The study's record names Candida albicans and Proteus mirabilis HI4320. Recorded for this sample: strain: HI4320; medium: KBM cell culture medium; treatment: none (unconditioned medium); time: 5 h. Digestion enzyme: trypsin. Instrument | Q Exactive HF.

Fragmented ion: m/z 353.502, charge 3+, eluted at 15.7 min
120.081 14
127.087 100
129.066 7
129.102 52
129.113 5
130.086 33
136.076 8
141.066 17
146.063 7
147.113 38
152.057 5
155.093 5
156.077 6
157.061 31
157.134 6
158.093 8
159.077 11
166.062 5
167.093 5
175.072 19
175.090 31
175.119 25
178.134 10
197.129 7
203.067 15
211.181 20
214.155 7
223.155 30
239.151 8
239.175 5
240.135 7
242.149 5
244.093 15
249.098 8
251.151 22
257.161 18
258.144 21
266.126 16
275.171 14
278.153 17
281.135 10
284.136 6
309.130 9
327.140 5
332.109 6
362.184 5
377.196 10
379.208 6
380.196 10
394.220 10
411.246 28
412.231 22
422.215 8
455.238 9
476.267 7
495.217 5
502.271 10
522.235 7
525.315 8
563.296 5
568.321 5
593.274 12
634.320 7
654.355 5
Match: AMSDELHQK
How sure: 0.99
Other possibilities: nothing close
Mods: none | Elemental formula: C43H71N13O16S | Theoretical neutral mass: 1057.4862 Da | Matched intensity: 28% | Bonds covered: 5 of 8 | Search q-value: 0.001 | From protein: Lysine--tRNA ligase (lysS, B4F0M6) | Protein's organism: Proteus mirabilis | Order not fixed by the main ion series: A1-D4
Labelled peaks: 129.102 = y1-H2O+ | 130.086 = y1-NH3+ | 147.113 = y1+ | 175.090 = a2+ | 257.161 = y2-H2O+ | 258.144 = y2-NH3+ | 275.171 = y2+ | 394.220 = y3-H2O+ | 412.231 = y3+ | 525.315 = y4+ | 654.355 = y5+